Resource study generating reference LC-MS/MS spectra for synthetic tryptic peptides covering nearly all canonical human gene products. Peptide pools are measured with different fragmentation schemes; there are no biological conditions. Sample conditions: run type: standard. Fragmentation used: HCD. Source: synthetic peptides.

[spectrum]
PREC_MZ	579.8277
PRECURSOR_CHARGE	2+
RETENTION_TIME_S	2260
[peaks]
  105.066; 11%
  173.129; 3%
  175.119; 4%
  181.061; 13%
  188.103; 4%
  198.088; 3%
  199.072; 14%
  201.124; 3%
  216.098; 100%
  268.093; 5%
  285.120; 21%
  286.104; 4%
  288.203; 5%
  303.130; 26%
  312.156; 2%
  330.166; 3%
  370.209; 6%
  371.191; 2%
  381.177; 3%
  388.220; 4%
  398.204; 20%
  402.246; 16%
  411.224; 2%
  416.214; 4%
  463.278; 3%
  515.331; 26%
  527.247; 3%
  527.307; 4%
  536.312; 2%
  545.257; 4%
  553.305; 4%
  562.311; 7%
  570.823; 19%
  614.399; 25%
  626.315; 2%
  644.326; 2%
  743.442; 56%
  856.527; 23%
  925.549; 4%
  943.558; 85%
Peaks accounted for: 173.129 internal SI-28, 175.119 y1, 188.103 a2, 198.088 b2-18, 199.072 b2-17, 201.124 internal SI, 216.098 b2, 285.120 b3-18, 286.104 b3-17, 288.203 y2, 303.130 b3, 312.156 internal SIE-18, 330.166 internal SIE, 388.220 a4, 398.204 b4-18, 402.246 y3, 416.214 b4, 463.278 y8-18^2+, 515.331 y4, 527.247 b5-18, 527.307 y9-18^2+, 536.312 y9^2+, 545.257 b5, 570.823 precursor-18^2+, 614.399 y5, 626.315 b6-18, 644.326 b6, 743.442 y6, 856.527 y7, 925.549 y8-18, 943.558 y8
Possible identities: {"SQSIEVLNLR": "99%"}
Molecular formula: C49H87N15O17
Calculated monoisotopic mass: 1157.6404 Da
Share of listed intensity explained: 90%
Residues whose order the peaks leave open: none